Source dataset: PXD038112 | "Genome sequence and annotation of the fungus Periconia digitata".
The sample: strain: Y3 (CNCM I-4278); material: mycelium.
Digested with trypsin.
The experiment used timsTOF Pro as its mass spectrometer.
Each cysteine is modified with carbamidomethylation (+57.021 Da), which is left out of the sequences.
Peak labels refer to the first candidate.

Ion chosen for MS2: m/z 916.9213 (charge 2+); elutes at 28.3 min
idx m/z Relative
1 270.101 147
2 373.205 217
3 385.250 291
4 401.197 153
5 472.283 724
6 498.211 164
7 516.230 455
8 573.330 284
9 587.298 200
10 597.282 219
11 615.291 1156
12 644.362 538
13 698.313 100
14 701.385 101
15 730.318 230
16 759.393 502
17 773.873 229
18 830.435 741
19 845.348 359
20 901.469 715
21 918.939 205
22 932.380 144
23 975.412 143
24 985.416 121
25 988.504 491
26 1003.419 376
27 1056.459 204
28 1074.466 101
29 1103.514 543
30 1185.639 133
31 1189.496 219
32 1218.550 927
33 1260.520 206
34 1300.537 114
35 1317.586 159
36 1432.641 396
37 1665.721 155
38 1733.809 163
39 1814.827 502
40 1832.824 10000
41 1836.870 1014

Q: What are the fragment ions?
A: 385.250 is y3 | 472.283 is y4 | 573.330 is y5 | 644.362 is y6 | 759.393 is y7 | 830.435 is y8 | 901.469 is y9 | 988.504 is y10 | 1103.514 is y11 | 1218.550 is y12 | 1432.641 is y14 | 401.197 is b4 | 516.230 is b5 | 615.291 is b6 | 730.318 is b7 | 845.348 is b8 | 932.380 is b9 | 1003.419 is b10 | 1074.466 is b11 | 1189.496 is b12 | 1260.520 is b13 | 270.101 is b3-H2O | 498.211 is b5-H2O | 597.282 is b6-H2O | 985.416 is b10-H2O | 1056.459 is b11-H2O | 373.205 is a4 | 587.298 is a6 | 975.412 is a10

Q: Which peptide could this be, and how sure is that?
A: GTELDVDDSAADATSPLR
Confidence: 0.99
Lower-ranked matches: n/a